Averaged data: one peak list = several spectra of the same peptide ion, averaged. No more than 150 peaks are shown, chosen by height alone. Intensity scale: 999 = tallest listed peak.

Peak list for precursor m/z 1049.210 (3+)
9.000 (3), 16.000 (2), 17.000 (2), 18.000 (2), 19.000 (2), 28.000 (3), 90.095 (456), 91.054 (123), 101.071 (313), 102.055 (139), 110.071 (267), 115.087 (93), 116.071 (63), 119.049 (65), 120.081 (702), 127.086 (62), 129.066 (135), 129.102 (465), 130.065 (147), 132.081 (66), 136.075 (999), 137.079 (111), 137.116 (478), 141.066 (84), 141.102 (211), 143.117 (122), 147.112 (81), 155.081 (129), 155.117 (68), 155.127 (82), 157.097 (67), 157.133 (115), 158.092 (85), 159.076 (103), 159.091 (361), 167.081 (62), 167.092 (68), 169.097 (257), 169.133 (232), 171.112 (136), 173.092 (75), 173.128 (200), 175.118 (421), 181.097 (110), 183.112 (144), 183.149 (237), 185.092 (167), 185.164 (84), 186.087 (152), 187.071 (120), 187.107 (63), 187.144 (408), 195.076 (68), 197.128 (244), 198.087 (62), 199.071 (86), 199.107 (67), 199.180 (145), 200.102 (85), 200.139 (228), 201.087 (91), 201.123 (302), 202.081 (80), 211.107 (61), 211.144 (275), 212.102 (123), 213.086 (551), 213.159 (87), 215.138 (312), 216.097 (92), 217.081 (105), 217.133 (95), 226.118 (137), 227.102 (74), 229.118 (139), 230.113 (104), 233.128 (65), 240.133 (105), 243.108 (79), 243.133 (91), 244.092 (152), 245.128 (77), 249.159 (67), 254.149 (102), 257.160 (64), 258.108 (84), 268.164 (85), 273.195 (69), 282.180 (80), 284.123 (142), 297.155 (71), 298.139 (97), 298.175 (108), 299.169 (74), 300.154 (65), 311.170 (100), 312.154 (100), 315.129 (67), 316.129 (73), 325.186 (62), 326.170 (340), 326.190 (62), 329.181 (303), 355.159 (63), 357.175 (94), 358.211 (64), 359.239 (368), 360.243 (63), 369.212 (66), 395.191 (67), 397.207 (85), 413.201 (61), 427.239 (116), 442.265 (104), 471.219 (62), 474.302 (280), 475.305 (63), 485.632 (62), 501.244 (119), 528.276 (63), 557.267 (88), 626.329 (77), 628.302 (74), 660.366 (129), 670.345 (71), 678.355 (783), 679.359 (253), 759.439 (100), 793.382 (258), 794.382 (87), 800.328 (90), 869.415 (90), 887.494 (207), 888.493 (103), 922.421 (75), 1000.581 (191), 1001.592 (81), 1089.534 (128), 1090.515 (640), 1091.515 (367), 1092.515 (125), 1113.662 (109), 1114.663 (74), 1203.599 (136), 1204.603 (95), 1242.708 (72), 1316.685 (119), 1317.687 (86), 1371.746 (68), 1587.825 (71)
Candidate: TLNLQDYGIAAGNSANLIILPAEN[Deamidated]GFDALR
Confidence: 90%
Modifications: deamidation on N24
Theoretical neutral mass: 3144.6091 Da
Protein match: Cytosine deaminase (codA, P25524)
Location: 361-390
Order not fixed by the main ion series: T1-L2, Q5-I18, P21-A22, F26-D27, A28-L29
Identified fragments: 175.118 y1; 359.239 y3; 311.170 y5^2; 678.355 y6; 793.382 y7; 922.421 y8; 1090.515 y10; 1203.599 y11; 1316.685 y12; 215.138 b2; 329.181 b3; 442.265 b4; 158.092 y1-NH3; 197.128 b2-H2O; 312.154 b3-NH3; 187.144 a2; 200.102 int. AAG; 243.108 int. AGN; 282.180 int. LPA; 298.139 int. PAE; 299.169 int. ANL; 300.154 int. DAL; 357.175 int. LQD; 471.219 int. NLQD; 101.071 Q immonium; 102.055 E immonium; 120.081 F immonium; 136.075 Y immonium; 137.079 Y immonium isotope; 360.243 y3 isotope; 679.359 y6 isotope; 794.382 y7 isotope; 1091.515 y10 isotope; 1092.515 y10 2nd isotope; 1204.603 y11 isotope; 1317.687 y12 isotope

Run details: The material is from Escherichia coli. Fragmentation technique: HCD.